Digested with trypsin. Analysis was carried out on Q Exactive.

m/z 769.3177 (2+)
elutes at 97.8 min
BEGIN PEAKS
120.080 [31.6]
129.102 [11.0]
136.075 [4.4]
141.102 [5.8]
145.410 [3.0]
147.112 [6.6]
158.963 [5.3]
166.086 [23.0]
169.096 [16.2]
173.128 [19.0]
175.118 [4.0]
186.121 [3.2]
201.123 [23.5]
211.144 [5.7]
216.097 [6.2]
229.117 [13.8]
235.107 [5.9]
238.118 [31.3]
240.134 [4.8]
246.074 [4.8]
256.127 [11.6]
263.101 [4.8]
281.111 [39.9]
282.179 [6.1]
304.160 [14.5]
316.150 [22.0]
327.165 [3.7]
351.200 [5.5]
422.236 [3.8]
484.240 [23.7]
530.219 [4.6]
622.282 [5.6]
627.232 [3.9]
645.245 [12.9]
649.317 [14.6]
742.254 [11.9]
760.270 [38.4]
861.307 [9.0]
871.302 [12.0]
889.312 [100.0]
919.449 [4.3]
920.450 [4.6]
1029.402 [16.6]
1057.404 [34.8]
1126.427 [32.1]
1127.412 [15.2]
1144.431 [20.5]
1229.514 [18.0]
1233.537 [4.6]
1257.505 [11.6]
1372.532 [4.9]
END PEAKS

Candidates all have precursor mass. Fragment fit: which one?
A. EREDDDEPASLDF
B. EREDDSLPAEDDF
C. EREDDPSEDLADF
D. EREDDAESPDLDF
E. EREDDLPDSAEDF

EREDDDEPASLDF, choice A. Matching the b and y ions to the spectrum gives 11 for A, 6 for B, 6 for C, 8 for D and 6 for E.

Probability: 0.99
Explained peaks: 120.080 -> Imm-F | 141.102 -> internal PA-CO | 166.086 -> y1 | 169.096 -> internal PA | 173.128 -> internal SL-CO | 201.123 -> internal SL | 229.117 -> internal LD | 238.118 -> internal PAS-H2O | 256.127 -> internal PAS | 263.101 -> y2-H2O | 281.111 -> y2 | 316.150 -> internal SLD | 484.240 -> internal PASLD | 530.219 -> b4 | 627.232 -> b5-H2O | 645.245 -> b5 | 649.317 -> y6 | 742.254 -> b6-H2O | 760.270 -> b6 | 871.302 -> b7-H2O | 889.312 -> b7 | 1029.402 -> a9 | 1057.404 -> b9 | 1126.427 -> b10-H2O | 1127.412 -> b10-NH3 | 1144.431 -> b10 | 1229.514 -> a11 | 1257.505 -> b11 | 1372.532 -> b12